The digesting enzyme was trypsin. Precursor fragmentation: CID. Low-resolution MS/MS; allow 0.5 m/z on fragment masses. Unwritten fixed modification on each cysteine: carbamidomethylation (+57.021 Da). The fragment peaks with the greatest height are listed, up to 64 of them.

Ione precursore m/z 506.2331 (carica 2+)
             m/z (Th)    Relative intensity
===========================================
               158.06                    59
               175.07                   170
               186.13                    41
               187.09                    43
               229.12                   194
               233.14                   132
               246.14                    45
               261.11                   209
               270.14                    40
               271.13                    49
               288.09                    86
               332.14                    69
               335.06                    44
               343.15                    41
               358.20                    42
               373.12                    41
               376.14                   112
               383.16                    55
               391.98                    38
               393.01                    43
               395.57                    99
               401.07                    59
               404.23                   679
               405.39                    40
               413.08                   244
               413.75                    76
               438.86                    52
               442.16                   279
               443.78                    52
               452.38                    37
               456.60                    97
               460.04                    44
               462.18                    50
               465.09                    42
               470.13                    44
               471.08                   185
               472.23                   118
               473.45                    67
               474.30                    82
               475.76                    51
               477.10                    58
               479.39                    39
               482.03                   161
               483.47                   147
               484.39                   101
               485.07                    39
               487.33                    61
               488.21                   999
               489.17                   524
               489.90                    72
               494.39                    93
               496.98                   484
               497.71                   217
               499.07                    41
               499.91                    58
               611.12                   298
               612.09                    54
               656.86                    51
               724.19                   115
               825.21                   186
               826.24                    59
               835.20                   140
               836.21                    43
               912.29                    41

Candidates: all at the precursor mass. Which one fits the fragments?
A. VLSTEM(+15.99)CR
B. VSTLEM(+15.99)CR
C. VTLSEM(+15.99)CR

Choice B (VSTLEM(+15.99)CR). Matched b and y ions stand at 7 for A, 12 for B and 7 for C.

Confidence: 0.99
What each peak is: 158.06 y1-NH3; 175.07 y1; 187.09 b2; 270.14 b3-H2O; 288.09 b3; 335.06 y2; 373.12 a4; 383.16 b4-H2O; 401.07 b4; 404.23 y6-H2O++; 413.08 y6++; 456.60 y7++; 465.09 y3-NH3; 482.03 y3; 496.98 precursor-H2O++; 611.12 y4; 612.09 y4 isotope; 724.19 y5; 825.21 y6; 826.24 y6 isotope; 912.29 y7